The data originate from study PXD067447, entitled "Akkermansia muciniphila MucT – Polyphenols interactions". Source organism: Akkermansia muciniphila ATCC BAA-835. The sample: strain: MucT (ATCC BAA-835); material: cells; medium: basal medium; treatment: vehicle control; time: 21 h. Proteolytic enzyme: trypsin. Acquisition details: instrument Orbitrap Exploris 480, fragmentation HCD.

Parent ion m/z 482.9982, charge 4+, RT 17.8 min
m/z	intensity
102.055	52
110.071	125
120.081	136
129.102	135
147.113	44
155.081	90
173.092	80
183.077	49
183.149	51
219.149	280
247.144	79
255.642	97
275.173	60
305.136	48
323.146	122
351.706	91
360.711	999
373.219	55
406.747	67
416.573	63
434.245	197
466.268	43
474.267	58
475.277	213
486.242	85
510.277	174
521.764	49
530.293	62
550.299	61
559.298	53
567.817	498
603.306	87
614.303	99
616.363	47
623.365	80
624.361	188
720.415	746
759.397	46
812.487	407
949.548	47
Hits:
- RRDWSGVNAQGVEVAER (very likely)
Molecular formula: C80H129N29O27 | Monoisotopic mass: 1927.9613 Da | Explained intensity: 8% | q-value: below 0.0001 | Species: Akkermansia muciniphila | Precursor neutral mass: 1927.964 Da | Order not fixed by the main ion series: R1-N8, V14-R17
Peak labels:
102.06 immonium E
474.27 y4
486.24 b8^2
521.76 b9^2
603.31 y5
614.30 b11^2
759.40 y7
Further peaks fit a co-eluting peptide: EALGQHPVEIVGAK [z=3] - y1 147.11, y3 275.17, y6 616.36, y8 812.49, y9 949.55